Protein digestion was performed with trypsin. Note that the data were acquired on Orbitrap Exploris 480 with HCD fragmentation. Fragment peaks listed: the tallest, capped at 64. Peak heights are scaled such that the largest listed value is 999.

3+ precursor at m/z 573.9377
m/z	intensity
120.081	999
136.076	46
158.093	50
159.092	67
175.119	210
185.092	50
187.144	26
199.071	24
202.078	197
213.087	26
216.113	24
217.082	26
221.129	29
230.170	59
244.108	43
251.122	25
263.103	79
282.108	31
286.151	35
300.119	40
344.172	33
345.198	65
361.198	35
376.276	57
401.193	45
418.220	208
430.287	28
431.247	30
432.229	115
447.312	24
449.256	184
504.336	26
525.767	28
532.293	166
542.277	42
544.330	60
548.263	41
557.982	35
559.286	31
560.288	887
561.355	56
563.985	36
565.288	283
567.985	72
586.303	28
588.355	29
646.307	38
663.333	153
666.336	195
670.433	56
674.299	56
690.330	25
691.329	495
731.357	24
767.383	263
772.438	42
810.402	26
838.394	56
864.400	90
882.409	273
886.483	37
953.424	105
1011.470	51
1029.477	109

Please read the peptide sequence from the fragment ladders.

The precursor's neutral mass is 1718.791 Da, given m/z 573.9377 and charge 3+.

Beginning at water plus a proton (19.018), read the y ions from the C-terminus:
y1 175.119: +156.101 = R
y2 361.198: +186.079 = W
y3 418.220: +57.022 = G
y4 565.288: +147.068 = F
y5 666.336: +101.048 = T
y6 767.383: +101.047 = T
y7 882.409: +115.026 = D
y8 1029.477: +147.068 = F
End of the y ladder to MH+: 690.32 = a gap that this step does not resolve

From a start of one proton (1.007), the b ions read from the N-terminal end:
b1 345.198: +344.191 = D with the terminal +229.16
b2 432.229: +87.031 = S
b3 560.288: +128.059 = Q
b4 691.329: +131.041 = M
b5 838.394: +147.065 = F
b6 953.424: +115.030 = D

The matching sequence is (tmt)-DSQMFDTTFGWR, which has a calculated mass of 1718.793 Da.

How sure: 99%
Interpreted peaks: 120.081 Imm-F; 560.288 b3; 691.329 b4; 565.288 y4; 882.409 y7; 767.383 y6; 175.119 y1; 418.220 y3; 666.336 y5; 532.293 a3; 663.333 a4; 432.229 b2; 1029.477 y8; 953.424 b6; 864.400 y7-H2O; 263.103 int FD; 159.092 Imm-W; 345.198 b1; 230.170 tag ion; 838.394 b5; 674.299 b4-NH3; 1011.470 y8-H2O; 158.093 y1-NH3; 401.193 y3-NH3; 244.108 int GW; 542.277 b3-H2O; 548.263 y4-NH3; 361.198 y2; 344.172 y2-NH3; 810.402 a5; 217.082 int DT; 216.113 int GW-CO; 199.071 int DT-H2O